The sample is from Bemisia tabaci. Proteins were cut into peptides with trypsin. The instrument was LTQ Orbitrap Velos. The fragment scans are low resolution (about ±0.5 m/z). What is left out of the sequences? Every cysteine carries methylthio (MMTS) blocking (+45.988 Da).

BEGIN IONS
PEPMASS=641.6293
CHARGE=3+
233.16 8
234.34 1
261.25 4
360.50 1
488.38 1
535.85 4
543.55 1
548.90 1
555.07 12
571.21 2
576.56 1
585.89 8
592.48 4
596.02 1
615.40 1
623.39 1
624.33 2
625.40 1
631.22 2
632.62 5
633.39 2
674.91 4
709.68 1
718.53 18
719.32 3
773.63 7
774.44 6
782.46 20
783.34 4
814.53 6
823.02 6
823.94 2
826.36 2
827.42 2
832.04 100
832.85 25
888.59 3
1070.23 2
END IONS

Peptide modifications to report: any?
No.

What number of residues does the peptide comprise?
16 residues long.

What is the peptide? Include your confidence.
FIVQSSADQEQHKECK
P(correct): 99%

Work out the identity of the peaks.
y10++ (631.22) | y11++ (674.91) | y12++ (718.53) | y13++ (782.46) | y14++ (832.04) | y14+++ (555.07) | y15++ (888.59) | b2 (261.25) | b14++ (814.53) | y14-H2O++ (823.02) | a2 (233.16)

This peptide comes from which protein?
Apolipophorins (BEMITA_LOCUS5570, A0A9P0F084), residues 3325 to 3340.

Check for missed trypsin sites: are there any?
1 left uncut: after K13.